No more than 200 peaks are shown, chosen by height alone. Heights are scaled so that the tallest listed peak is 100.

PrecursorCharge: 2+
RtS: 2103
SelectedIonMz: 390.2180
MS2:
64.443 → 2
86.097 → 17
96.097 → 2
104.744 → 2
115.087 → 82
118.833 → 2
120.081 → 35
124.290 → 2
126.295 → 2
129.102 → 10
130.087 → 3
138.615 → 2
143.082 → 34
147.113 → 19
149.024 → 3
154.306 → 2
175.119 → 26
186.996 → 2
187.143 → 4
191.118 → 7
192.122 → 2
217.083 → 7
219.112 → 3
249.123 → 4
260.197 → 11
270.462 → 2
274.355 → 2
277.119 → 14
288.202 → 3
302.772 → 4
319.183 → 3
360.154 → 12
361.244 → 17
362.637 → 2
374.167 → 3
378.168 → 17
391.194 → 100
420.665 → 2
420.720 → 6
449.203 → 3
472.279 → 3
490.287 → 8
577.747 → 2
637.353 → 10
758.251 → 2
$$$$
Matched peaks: 86.097 immonium L/I, 115.087 a2, 120.081 immonium F, 129.102 y1-H2O, 130.087 y1-NH3, 143.082 b2, 147.113 y1, 191.118 internal AF-CO, 192.122 internal AF-CO iso1, 219.112 internal AF, 249.123 internal FE-CO, 260.197 y2, 277.119 internal FE, 319.183 y5²⁺, 360.154 internal FET-H2O, 361.244 y3, 378.168 internal FET, 449.203 internal AFET, 472.279 y4-H2O, 490.287 y4, 637.353 y5
Suggested sequence: AAFETIK
Estimated confidence: 0.99
Runners-up: none
Calculated mass: 778.4225 Da | Mass error: -1.4 ppm | From protein: Probable isocitrate dehydrogenase [NAD] subunit alpha, mitochondrial (Idh3a, Q9VWH4) | Protein positions: 345-351 | Protein's organism: Drosophila melanogaster | Measured neutral mass: 778.421 Da | Stretches of unproven order: none

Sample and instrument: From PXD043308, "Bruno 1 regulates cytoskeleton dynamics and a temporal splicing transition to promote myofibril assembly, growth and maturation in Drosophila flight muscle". The analysed material came from Drosophila melanogaster. The protease used was trypsin. Run on Q Exactive HF, fragmented with HCD.